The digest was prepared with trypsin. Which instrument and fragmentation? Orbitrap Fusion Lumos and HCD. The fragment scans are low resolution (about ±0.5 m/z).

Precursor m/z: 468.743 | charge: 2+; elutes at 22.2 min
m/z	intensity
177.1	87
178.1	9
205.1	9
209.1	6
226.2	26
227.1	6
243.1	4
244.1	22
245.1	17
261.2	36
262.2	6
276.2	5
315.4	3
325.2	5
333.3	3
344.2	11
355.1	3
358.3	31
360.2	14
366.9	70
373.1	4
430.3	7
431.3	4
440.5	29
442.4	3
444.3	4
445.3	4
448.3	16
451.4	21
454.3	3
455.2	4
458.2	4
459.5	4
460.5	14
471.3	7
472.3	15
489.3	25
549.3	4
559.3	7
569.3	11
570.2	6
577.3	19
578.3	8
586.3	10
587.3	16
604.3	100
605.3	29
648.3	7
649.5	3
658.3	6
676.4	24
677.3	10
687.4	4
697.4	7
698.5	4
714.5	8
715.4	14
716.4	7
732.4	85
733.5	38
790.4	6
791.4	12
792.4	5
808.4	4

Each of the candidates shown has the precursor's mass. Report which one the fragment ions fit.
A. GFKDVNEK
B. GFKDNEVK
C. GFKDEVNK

Candidate C. b and y ion matches: 11 for A, 10 for B and 14 for C.

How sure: secure, 99%
Peak labels: a2 at 177.1 | b2 at 205.1 | y2-NH3 at 244.1 | y2 at 261.2 | b3 at 333.3 | y3 at 360.2 | y6++ at 366.9 | b4-H2O at 430.3 | y7++ at 440.5 | b4 at 448.3 | y4-H2O at 471.3 | y4-NH3 at 472.3 | y4 at 489.3 | a5 at 549.3 | b5-H2O at 559.3 | b5 at 577.3 | b5 isotope at 578.3 | y5-H2O at 586.3 | y5-NH3 at 587.3 | y5 at 604.3 | y5 isotope at 605.3 | b6-H2O at 658.3 | b6 at 676.4 | b6 isotope at 677.3 | y6-H2O at 714.5 | y6-NH3 at 715.4 | y6-NH3 isotope at 716.4 | y6 at 732.4 | y6 isotope at 733.5 | b7 at 790.4